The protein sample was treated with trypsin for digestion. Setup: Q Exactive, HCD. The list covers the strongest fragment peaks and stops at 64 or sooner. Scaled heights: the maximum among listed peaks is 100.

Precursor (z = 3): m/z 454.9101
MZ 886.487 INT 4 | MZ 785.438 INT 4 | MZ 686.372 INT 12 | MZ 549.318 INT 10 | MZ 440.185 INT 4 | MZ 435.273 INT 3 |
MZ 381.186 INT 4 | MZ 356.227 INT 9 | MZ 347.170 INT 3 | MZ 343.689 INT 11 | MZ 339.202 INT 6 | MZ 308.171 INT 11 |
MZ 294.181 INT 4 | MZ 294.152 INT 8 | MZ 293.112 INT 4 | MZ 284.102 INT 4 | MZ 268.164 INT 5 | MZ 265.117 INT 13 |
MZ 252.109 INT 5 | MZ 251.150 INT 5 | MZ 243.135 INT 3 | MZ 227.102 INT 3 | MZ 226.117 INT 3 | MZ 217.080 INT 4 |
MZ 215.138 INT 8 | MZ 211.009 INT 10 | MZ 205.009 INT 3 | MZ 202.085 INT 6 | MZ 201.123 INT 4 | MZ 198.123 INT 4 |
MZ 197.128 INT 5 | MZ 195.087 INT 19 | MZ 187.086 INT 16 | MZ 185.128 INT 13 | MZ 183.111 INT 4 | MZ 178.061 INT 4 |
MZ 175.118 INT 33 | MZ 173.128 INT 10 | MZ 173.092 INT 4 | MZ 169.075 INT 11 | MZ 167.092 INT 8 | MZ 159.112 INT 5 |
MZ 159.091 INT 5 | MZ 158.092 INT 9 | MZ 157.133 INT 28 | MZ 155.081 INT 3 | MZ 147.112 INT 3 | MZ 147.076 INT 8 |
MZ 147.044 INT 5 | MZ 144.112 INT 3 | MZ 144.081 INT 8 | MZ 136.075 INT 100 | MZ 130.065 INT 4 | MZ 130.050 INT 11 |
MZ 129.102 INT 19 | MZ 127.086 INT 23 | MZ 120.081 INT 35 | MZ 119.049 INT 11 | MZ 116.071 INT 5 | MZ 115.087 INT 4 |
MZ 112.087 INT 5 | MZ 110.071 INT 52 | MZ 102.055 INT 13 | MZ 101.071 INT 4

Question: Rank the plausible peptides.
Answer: YELATVHNLFR
Probability: 0.99

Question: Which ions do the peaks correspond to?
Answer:
175.118,y1
435.273,y3
549.318,y4
686.372,y5
343.689,y5++
785.438,y6
886.487,y7
293.112,b2
158.092,y1-NH3
265.117,a2
155.081,AT-H2O internal
157.133,LA-CO internal
173.092,AT internal
173.128,TV-CO internal
183.111,TV-H2O internal
185.128,LA internal
201.123,TV internal
215.138,EL-CO internal
243.135,EL internal
252.109,HN internal
102.055,imm E
110.071,imm H
112.087,imm R-NH3
120.081,imm F
136.075,imm Y